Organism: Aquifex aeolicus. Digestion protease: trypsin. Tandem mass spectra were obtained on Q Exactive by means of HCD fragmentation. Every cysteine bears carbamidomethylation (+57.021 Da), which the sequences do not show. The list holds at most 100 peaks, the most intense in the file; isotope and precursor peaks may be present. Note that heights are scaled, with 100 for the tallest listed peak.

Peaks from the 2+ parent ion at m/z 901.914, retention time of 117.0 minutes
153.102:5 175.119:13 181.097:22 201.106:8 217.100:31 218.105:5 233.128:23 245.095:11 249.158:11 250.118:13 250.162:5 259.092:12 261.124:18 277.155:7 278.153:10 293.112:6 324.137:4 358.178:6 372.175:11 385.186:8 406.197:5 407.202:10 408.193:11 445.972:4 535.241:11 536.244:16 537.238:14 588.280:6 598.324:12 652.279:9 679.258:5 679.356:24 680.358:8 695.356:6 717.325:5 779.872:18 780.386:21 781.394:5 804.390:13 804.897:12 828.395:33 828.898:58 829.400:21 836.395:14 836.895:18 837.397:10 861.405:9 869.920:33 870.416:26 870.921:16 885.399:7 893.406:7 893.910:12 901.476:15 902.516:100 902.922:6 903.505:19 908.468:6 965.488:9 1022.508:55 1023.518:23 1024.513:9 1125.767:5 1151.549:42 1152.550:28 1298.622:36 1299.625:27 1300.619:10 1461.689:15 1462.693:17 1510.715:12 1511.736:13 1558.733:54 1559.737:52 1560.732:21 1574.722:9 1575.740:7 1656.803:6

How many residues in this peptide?
Its length is 15 residues.

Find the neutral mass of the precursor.
1801.813 Da, from (m/z − 1.00728) × 2.

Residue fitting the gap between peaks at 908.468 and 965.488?
The match is glycine (G): gap 57.020, residue mass 57.021.

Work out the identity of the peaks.
y14^2 M+1 = 828.898 | y9 = 1022.508 | y13 = 1558.733 | y13 M+1 = 1559.737 | y10 = 1151.549 | y11 = 1298.622 | y14^2 = 828.395 | parent-CH4SO^2 = 869.920 | a2 = 217.100 | y10 M+1 = 1152.550 | y11 M+1 = 1299.625 | parent-CH4SO^2 M+1 = 870.416 | y5 = 679.356 | y9 M+1 = 1023.518 | int. PY-CO = 233.128 | b2-CH4SO = 181.097 | y14^2 M+2 = 829.400 | y13 M+2 = 1560.732 | int. PY = 261.124 | y13^2 = 779.872 | y12 M+1 = 1462.693 | parent-CH4SO^2 M+2 = 870.921 | y12 = 1461.689 | int. PYFE = 537.238 | y1 = 175.119 | parent-NH3^2 M+1 = 893.910 | int. PYF = 408.193 | b2 = 245.095 | int. LY-CO = 249.158 | y11 M+2 = 1300.619 | y9 M+2 = 1024.513 | y8 = 965.488 | b5 = 652.279 | y5 M+1 = 680.358 | int. LY = 277.155 | parent-NH3^2 = 893.406 | y7 = 908.468 | int. PPY = 358.178 | b5-CH4SO = 588.280 | b6-CH4SO = 717.325 | a2 M+1 = 218.105 | b3-H2O = 324.137

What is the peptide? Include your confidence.
M[Oxidation]PPYFEGGQTPLYMR, 0.99

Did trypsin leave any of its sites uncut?
None.

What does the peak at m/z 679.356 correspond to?
m/z 679.356 is due to y5, that is, the last 5 residues (PLYMR), charge 1+.